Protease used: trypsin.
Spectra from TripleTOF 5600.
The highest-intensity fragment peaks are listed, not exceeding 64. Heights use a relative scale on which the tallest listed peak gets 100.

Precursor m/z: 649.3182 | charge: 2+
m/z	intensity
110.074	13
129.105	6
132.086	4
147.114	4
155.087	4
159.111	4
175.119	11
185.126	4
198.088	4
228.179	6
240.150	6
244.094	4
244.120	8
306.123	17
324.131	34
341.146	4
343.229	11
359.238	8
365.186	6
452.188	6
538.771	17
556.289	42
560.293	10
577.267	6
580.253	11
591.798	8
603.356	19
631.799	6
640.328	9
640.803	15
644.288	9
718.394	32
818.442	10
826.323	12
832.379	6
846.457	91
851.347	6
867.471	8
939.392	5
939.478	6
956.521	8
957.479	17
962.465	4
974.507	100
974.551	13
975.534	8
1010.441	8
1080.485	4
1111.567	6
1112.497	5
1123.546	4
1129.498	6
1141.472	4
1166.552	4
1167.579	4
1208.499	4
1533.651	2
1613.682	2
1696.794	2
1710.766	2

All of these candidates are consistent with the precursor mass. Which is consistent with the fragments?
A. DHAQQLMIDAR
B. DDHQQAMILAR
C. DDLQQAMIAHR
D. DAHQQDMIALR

D
b and y ions matched: 8 for A, 6 for B, 2 for C and 15 for D.

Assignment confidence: 0.99
Peaks accounted for:
175.119 y1 +R
359.238 y3 +AL
603.356 y5 +MI
718.394 y6 +D
846.457 y7 +Q
974.507 y8 +Q
1111.567 y9 +H
556.289 y9^2+
591.798 y10^2+ +A
324.131 b3 +DAH
452.188 b4 +Q
580.253 b5 +Q
826.323 b7 +DM
939.392 b8 +I
1010.441 b9 +A
957.479 y8-NH3
306.123 b3-H2O
640.803 precursor-NH3^2+
244.094 internal-QD